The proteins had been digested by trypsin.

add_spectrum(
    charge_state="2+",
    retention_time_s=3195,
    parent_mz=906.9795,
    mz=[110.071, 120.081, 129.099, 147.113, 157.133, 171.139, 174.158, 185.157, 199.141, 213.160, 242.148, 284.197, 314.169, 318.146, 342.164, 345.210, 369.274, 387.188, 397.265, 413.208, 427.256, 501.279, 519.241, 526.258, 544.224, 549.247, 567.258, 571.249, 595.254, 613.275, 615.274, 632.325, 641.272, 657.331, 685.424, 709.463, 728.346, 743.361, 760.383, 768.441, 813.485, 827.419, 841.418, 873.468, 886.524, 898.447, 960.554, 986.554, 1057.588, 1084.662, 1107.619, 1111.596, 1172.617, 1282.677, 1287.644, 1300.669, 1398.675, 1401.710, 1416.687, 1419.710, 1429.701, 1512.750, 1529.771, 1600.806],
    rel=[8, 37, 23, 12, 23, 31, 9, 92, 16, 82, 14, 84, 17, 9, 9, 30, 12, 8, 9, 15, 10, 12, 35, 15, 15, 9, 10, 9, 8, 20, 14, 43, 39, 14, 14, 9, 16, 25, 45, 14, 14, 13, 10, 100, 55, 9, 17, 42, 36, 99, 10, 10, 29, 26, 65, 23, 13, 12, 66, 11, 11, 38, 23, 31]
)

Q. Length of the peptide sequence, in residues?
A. The peptide is 16 residues long.

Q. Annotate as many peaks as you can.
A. 147.113 y(1), 213.160 b(2), 242.148 LQ internal, 284.197 b(3), 314.169 ALE internal, 387.188 y(3)-H2O, 519.241 y(4), 632.325 y(5), 743.361 y(6)-NH3, 760.383 y(6), 827.419 b(8), 873.468 y(7), 986.554 y(8), 1057.588 y(9), 1172.617 y(10), 1287.644 y(11), 1398.675 y(12)-H2O, 1416.687 y(12), 1512.750 y(13)-NH3, 1529.771 y(13), 1600.806 y(14)

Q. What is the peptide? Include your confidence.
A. LVALEDDAILQLNEEK (0.99)